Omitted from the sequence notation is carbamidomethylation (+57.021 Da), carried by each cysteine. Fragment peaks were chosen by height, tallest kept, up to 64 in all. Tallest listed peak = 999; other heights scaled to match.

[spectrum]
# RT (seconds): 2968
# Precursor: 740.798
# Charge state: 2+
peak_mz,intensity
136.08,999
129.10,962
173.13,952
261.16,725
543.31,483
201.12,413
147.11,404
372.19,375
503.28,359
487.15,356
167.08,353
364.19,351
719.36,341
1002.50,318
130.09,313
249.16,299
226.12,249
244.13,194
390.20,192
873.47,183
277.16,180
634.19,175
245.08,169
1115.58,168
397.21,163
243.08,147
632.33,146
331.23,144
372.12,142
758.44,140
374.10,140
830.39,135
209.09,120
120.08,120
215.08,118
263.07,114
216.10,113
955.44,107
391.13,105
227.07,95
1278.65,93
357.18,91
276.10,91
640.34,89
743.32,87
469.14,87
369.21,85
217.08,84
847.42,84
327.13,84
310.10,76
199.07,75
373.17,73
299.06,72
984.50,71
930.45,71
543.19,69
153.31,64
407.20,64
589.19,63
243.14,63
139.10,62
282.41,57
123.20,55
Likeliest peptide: (pyro)-QMEDM(ox)QSELENK - 0.99
Mods: cyclisation to pyroglutamate on the N-terminus and oxidation on M5; Backbone bonds with an ion: 10 of 11; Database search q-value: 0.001; Order not fixed by the main ion series: Q1-M2
Fragment matches: 147.11 (y1) | 261.16 (y2) | 390.20 (y3) | 503.28 (y4) | 632.33 (y5) | 719.36 (y6) | 847.42 (y7) | 243.08 (b2) | 372.12 (b3) | 487.15 (b4) | 634.19 (b5) | 129.10 (y1-H2O) | 130.09 (y1-NH3) | 244.13 (y2-NH3) | 372.19 (y3-H2O) | 373.17 (y3-NH3) | 830.39 (y7-NH3) | 930.45 (y8-CH4SO) | 469.14 (b4-H2O) | 215.08 (a2) | 357.18 (internal LEN) | 391.13 (internal DM(ox)Q)

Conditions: Sample details: organism: Clostridium kluyveri-dominated enrichment culture; material: cell pellet; medium: mineral medium. Proteins were digested with trypsin. Instrument used: Q Exactive. Fragmentation used: HCD.